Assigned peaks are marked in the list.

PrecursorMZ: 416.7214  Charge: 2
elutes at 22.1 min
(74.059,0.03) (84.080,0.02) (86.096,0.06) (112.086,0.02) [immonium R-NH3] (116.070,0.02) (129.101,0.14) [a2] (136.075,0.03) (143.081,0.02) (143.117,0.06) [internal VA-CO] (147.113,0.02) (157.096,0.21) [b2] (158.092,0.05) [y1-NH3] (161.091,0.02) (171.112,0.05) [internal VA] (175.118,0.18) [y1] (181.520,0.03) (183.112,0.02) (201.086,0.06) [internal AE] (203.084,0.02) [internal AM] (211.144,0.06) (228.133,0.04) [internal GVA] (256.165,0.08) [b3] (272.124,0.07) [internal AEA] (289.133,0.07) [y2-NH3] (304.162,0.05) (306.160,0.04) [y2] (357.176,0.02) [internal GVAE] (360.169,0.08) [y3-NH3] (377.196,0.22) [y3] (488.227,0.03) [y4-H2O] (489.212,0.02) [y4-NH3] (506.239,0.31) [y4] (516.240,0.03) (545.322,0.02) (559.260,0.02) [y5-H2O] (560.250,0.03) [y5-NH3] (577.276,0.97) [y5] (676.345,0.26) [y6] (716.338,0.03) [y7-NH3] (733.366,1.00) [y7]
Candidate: VGVAEAMR, confident
Mods: none; Chemical formula: C34H61N11O11S; Theoretical neutral mass: 831.4273 Da; Intensity explained: 91%; Bond coverage: 7 of 7; From protein: Proliferation-associated protein 2G4, putative (TGME49_279390, S8GGC0); Taxon: Toxoplasma gondii; Observed mass: 831.428 Da

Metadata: Sample source (organism): Toxoplasma gondii ME49. Sample details: strain: ME49; extract: in-gel tryptic digest. Protein cleavage by trypsin. The data come from Orbitrap Eclipse.